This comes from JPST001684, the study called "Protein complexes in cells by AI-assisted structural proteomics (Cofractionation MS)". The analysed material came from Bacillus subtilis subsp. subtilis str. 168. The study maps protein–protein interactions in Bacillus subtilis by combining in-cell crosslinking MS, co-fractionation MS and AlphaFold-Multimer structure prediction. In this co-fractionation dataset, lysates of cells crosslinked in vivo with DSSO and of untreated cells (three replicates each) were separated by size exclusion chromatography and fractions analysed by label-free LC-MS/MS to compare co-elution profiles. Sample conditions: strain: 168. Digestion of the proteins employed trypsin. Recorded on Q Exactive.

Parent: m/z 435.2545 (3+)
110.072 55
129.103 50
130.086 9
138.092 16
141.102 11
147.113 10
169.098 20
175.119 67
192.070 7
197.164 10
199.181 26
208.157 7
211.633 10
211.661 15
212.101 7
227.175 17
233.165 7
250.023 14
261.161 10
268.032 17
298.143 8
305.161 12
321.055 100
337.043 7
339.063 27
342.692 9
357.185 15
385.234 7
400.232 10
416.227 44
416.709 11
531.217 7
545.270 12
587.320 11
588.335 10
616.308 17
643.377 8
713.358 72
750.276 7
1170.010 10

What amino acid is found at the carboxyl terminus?
Arginine, symbol R.

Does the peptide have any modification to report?
Modifications to report: none.

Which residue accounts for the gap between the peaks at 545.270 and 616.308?
Measured gap 71.038 versus residue mass 71.037: a match to alanine (A).

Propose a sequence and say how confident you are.
KLIVHPAEPSGR
Match probability: 99%

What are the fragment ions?
175.119 y1; 416.227 y4; 545.270 y5; 616.308 y6; 713.358 y7; 357.185 y7++; 588.335 y11++; 416.709 y8-H2O++; 298.143 internal-PAE; 110.072 imm H

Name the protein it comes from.
Nuclease SbcCD subunit C (sbcC, O06714), residues 1110 to 1121.

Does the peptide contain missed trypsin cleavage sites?
1; cleavage was missed after K1.

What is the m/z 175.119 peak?
m/z 175.119 is due to y1, that is, the last residue (R), charge 1+.